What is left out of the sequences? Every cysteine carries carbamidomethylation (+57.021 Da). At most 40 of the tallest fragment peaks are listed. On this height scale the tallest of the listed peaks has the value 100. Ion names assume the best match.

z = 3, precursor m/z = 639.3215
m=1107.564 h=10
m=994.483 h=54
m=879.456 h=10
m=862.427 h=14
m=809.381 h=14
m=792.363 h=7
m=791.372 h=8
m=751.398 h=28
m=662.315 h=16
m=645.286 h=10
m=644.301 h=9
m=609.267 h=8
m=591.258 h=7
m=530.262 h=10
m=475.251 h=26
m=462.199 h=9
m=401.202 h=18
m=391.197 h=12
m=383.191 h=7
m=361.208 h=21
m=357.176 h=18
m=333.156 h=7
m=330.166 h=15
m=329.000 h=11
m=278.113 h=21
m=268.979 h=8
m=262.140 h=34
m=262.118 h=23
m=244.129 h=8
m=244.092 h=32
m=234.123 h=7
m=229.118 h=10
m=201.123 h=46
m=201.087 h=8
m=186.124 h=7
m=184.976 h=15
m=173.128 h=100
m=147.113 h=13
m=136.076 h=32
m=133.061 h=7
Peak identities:
y1 147.113
y2 262.140
y3 361.208
y4 475.251
y6 751.398
y7 879.456
y8 994.483
y9 1107.564
b2 201.123
b3 330.166
b4 401.202
b6 662.315
b7 809.381
y2-H2O 244.129
y7-NH3 862.427
b4-H2O 383.191
b5-H2O 530.262
b6-H2O 644.301
b6-NH3 645.286
b7-H2O 791.372
b7-NH3 792.363
a2 173.128
internal EA 201.087
internal VE 229.118
internal FN-CO 234.123
internal DQ 244.092
internal FN 262.118
internal YN 278.113
internal AFN 333.156
internal IDQ 357.176
internal LYN 391.197
internal EAFN 462.199
imm Y 136.076
Proposed sequence: TVEAFNFIDQLYNVDK
Reliability: high
Alternatives: none
Mods: none; Theoretical neutral mass: 1914.9363 Da; Error: +3.3 ppm; Explained intensity: 91%; Cleavages seen: 12 of 15; Protein: ABC transporter, solute-binding protein (RIL182_01477, C7GF55); Location: 308-323; Organism: Roseburia intestinalis; Precursor neutral mass: 1914.943 Da; Order not shown by the fragments: T1-V2, F5-N6, L11-Y12

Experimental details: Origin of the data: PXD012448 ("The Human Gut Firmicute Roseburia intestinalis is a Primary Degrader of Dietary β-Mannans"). The specimen is from Roseburia intestinalis L1-82. Sample conditions: strain: L1-82; genome: PRJNA30005; medium: YCFA with 0.5% acetylated galactoglucomannan; time: mid-exponential phase. Digestion of the proteins employed trypsin. These are HCD spectra acquired on Q Exactive.